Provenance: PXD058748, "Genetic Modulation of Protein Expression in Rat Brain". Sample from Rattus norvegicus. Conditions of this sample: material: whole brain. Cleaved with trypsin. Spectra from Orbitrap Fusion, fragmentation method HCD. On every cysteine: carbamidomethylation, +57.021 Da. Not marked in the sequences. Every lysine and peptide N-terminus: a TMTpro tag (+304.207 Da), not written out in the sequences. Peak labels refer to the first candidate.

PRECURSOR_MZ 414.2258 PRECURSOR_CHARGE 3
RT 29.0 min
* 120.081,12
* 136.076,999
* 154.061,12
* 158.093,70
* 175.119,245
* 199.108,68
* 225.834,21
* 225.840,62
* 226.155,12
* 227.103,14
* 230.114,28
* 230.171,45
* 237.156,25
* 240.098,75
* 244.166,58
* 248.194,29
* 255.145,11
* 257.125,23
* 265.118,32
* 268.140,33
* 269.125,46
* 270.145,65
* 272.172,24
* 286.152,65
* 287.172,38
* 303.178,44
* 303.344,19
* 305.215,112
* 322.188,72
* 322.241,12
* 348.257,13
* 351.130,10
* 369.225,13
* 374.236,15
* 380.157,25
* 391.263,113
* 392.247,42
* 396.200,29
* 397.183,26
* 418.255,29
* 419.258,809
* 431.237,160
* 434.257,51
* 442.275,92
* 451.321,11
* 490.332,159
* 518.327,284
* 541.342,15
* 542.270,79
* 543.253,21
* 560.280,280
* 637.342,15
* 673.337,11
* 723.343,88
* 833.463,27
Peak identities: imm(Y) (136.08), y1-NH3 (158.09), y1 (175.12), int(QQ) (257.13), y2-NH3 (286.15), y2 (303.18), cleaved tag (305.22), a1 (391.26), b1 (419.26), y3 (431.24), a2 (490.33), b2 (518.33), y4-H2O (542.27), y4-NH3 (543.25), y4 (560.28), y5 (723.34)
Matches: {"NVYEQQR": "almost certain, 99%"}
Molecular formula: C47[13C]7H86N14[15N]2O17
Cleavages seen: 6 of 6
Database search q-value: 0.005
Species: Rattus norvegicus
Precursor neutral mass: 1239.656 Da
Order taken from the database: none